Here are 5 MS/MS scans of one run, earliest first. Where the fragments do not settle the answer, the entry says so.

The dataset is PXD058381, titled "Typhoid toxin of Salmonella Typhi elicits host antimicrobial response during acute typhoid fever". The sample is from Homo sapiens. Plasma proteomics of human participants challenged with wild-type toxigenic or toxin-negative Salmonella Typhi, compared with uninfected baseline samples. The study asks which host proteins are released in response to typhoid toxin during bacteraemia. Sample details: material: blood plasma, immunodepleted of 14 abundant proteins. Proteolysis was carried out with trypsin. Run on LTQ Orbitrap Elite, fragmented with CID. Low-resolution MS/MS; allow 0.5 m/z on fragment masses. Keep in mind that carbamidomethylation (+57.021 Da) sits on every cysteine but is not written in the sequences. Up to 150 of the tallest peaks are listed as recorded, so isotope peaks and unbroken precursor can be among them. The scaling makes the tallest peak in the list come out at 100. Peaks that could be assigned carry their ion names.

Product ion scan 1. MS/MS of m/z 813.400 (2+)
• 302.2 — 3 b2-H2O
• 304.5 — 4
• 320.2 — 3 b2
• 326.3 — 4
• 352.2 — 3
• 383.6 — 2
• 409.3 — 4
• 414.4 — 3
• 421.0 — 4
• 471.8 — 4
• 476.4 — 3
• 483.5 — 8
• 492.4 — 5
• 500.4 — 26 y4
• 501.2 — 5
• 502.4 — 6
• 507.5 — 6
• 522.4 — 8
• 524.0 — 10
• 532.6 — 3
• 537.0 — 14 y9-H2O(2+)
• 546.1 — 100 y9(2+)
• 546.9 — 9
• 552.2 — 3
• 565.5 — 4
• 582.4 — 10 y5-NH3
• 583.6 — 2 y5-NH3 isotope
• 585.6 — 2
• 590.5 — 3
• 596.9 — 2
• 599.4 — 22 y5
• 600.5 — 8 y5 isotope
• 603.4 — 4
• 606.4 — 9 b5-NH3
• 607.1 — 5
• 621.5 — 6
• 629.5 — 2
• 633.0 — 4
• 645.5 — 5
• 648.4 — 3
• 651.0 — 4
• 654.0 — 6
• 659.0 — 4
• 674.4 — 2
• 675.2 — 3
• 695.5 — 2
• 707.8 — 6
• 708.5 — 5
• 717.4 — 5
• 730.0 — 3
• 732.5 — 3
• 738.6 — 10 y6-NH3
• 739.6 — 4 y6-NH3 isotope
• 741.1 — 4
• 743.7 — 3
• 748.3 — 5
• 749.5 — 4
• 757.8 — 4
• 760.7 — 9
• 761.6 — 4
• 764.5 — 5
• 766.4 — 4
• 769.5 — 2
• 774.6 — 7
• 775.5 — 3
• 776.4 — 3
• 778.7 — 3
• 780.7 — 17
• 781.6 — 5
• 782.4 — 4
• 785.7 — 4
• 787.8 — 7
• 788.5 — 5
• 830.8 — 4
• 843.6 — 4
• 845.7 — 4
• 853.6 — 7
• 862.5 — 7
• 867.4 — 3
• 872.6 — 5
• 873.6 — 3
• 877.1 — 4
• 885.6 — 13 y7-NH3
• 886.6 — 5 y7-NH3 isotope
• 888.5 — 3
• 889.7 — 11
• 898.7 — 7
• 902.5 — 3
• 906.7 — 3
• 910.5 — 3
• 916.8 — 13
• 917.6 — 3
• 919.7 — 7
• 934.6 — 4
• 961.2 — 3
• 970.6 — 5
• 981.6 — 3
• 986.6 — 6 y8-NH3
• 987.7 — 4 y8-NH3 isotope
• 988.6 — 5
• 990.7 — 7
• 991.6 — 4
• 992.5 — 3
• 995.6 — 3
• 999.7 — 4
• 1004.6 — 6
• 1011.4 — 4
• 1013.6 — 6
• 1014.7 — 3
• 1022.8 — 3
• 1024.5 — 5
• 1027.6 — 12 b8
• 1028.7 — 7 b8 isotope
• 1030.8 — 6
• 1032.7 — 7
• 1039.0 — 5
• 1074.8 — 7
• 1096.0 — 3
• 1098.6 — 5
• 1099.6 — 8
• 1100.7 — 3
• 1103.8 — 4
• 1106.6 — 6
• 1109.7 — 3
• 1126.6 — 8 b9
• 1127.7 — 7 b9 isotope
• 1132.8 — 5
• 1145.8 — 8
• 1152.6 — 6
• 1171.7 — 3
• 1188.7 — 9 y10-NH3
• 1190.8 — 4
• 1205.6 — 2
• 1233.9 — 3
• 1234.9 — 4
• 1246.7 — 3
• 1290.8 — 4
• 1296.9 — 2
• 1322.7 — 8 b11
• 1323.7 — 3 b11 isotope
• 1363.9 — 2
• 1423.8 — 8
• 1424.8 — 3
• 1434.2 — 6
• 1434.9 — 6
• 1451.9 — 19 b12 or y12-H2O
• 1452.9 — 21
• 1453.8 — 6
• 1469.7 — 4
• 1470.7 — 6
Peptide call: (fo)-QYTDSTFRVPVER
Reliability: 85%
Lower-ranked matches: none
Monoisotopic mass: 1624.7845 Da | Matched intensity: 34% | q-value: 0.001 | Species: Homo sapiens

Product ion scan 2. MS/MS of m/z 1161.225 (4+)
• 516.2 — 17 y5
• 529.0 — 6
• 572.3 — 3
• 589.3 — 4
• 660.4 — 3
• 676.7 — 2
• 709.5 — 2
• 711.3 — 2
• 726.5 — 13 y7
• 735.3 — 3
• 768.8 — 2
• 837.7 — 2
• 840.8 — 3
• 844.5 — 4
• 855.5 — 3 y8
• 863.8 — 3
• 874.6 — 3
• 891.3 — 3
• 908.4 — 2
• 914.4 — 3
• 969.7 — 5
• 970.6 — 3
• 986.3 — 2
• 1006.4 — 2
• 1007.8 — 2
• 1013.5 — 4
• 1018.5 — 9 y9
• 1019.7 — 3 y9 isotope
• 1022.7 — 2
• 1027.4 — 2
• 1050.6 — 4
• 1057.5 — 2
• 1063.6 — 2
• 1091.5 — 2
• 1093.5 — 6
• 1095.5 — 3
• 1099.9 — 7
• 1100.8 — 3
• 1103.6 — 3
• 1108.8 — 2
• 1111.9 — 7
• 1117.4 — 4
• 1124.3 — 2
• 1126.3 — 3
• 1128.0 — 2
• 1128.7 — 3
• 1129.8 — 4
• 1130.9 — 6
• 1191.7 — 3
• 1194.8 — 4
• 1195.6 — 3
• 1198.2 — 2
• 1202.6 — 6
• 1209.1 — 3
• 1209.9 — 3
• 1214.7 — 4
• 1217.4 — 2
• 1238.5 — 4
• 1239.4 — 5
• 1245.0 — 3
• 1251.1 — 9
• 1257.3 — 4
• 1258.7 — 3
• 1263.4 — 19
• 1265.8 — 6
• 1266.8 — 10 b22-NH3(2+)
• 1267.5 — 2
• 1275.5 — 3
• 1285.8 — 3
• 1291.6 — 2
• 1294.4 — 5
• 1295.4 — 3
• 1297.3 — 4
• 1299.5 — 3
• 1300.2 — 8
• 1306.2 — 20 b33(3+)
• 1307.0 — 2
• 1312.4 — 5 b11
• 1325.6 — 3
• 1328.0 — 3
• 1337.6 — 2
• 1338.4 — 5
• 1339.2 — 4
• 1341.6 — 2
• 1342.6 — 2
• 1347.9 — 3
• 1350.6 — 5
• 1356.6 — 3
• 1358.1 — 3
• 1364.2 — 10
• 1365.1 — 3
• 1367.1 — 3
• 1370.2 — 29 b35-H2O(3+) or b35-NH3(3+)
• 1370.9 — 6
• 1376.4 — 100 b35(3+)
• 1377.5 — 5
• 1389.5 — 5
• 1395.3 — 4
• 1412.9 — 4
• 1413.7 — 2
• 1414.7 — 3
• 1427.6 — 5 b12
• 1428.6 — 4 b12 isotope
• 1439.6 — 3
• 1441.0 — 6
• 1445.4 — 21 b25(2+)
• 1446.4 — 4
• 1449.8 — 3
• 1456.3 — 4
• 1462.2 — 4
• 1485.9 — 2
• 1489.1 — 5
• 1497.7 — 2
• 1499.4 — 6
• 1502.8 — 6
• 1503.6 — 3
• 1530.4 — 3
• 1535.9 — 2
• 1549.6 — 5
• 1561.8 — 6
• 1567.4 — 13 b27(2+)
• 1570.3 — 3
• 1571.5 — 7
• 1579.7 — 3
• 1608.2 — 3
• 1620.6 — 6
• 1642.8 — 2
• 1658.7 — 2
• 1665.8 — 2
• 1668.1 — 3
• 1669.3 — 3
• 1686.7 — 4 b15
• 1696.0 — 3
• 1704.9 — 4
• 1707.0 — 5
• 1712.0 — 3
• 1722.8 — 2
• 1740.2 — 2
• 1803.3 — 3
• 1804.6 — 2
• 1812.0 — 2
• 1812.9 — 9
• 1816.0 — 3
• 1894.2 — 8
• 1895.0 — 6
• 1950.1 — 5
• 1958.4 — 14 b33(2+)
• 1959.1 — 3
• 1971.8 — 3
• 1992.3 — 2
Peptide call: HLVCNGDQDCLDGSDEDDCEDVRAIDEDCSQYEPIPGSQK at M+1
Reliability: 60%
Lower-ranked matches: HLVCN(deam)GDQDCLDGSDEDDCEDVRAIDEDCSQYEPIPGSQK 15%; HLVCNGDQDCLDGSDEDDCEDVRAIDEDCSQ(deam)YEPIPGSQK 5%; HLVCNGDQDCLDGSDEDDCEDVR(cit)AIDEDCSQYEPIPGSQK 5%
Species: Homo sapiens

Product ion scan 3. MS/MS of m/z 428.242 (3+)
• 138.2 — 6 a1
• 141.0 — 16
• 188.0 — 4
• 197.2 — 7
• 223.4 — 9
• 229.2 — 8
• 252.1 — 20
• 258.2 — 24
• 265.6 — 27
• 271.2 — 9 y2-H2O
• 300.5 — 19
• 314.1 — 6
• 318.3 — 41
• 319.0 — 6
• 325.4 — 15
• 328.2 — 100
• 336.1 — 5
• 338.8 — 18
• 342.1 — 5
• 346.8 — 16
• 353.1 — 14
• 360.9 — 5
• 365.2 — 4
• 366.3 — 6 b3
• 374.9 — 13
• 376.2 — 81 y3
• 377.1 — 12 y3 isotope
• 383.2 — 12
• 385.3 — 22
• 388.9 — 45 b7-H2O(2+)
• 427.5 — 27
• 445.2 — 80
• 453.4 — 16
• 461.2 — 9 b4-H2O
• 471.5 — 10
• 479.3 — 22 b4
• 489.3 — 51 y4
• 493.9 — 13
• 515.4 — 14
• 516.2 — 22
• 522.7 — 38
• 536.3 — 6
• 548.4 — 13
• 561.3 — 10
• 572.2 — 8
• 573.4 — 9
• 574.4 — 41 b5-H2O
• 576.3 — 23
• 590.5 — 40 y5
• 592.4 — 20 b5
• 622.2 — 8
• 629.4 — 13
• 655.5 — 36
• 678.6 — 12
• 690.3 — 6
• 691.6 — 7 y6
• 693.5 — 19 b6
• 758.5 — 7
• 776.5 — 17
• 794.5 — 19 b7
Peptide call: (fo)-HLSLLTTLSNR
Reliability: 65%
Lower-ranked matches: HLS(fo)LLTTLSNR 25%
The doubt is over which residue is modified.
Species: Homo sapiens

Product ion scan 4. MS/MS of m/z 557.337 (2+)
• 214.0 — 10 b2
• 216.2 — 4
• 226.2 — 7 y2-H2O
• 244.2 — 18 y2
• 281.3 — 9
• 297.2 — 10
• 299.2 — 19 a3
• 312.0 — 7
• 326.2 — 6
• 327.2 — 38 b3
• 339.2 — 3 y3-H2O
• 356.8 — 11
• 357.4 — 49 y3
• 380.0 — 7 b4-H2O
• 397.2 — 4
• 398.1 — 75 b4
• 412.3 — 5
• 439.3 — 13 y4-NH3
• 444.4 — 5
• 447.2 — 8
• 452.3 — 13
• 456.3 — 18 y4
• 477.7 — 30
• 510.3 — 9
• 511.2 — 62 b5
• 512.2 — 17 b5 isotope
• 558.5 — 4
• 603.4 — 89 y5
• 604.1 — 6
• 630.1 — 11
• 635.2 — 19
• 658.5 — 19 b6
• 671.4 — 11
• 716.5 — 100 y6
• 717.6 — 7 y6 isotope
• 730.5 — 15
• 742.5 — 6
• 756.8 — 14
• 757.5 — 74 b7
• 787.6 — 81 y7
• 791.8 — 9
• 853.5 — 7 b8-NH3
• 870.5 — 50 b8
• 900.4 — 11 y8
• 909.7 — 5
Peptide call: (fo)-NALALFVLPK
Reliability: 90%
Lower-ranked matches: none
Monoisotopic mass: 1112.6594 Da | Matched intensity: 78% | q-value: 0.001 | Species: Homo sapiens

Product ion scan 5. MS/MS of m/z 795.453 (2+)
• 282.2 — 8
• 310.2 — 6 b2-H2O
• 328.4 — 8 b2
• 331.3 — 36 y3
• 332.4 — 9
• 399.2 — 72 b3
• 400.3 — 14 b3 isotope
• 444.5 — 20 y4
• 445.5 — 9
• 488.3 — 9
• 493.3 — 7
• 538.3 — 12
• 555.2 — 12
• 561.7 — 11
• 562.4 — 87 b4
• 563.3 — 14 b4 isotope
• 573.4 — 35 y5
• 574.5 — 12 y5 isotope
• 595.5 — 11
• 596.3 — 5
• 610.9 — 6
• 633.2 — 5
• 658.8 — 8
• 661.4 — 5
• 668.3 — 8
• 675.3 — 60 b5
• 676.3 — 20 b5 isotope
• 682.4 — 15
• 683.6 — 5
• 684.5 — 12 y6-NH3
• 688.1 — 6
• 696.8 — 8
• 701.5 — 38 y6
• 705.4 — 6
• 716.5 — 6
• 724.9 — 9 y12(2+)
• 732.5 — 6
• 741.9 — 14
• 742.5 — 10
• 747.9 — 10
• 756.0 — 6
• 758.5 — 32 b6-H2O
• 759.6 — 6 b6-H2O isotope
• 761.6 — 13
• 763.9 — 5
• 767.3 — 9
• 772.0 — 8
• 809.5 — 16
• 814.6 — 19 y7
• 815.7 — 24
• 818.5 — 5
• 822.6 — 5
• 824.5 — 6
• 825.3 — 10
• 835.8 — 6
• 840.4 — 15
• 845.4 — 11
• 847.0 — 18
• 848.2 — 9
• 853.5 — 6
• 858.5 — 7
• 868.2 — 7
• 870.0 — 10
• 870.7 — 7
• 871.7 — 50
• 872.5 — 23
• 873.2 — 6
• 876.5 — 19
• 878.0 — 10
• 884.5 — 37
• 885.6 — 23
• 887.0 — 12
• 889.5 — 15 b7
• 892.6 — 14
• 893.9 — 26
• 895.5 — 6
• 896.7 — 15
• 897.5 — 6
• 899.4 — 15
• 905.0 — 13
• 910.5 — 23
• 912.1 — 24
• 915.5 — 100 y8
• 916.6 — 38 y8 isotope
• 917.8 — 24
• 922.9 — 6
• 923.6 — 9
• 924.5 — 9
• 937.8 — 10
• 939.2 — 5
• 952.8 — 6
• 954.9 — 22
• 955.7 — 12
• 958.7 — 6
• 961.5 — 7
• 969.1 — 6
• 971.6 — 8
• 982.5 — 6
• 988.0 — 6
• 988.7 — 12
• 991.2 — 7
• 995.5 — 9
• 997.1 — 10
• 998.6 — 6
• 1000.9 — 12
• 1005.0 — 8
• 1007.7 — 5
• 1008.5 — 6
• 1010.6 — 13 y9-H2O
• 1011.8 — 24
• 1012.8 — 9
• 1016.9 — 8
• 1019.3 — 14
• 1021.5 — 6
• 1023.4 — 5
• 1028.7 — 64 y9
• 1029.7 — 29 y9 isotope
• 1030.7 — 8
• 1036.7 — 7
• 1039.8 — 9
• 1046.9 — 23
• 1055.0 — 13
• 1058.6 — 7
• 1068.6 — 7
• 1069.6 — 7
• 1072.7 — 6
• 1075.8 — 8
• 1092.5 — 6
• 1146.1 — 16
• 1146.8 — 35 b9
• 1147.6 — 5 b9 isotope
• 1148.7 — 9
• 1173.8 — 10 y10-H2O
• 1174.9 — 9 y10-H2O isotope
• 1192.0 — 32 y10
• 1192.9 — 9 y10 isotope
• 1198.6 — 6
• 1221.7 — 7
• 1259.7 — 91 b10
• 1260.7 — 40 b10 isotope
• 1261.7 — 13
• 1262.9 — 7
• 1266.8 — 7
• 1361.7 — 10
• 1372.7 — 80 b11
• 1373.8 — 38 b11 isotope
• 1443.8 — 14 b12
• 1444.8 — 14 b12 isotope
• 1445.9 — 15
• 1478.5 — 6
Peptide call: (fo)-LWAYLTIQELLAK
Reliability: 90%
Lower-ranked matches: none
Monoisotopic mass: 1588.8865 Da | Matched intensity: 48% | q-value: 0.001 | Species: Homo sapiens